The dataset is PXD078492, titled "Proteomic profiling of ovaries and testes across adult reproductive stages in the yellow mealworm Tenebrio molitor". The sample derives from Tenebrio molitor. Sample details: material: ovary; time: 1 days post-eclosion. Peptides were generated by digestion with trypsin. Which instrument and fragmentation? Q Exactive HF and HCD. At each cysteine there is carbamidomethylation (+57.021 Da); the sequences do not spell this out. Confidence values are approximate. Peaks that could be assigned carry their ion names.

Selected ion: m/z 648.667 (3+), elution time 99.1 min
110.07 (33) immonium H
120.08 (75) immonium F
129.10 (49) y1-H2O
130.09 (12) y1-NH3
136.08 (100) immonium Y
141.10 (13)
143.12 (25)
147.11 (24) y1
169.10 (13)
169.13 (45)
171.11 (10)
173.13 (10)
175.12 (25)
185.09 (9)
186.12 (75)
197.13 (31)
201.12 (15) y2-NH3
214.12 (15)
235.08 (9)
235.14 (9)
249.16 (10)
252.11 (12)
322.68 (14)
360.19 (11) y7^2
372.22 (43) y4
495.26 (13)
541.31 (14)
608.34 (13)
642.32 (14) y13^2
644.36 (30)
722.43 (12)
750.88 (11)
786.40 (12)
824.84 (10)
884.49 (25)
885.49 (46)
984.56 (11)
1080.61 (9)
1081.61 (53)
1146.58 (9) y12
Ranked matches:
1) YPSLSIHGIEGAFAEPGAK (90%)
Modifications: none | Share of listed intensity explained: 40% | Bonds covered: 5 of 18 | Residues whose order the peaks leave open: Y1-I6, G8-A12, F13-E15, P16-A18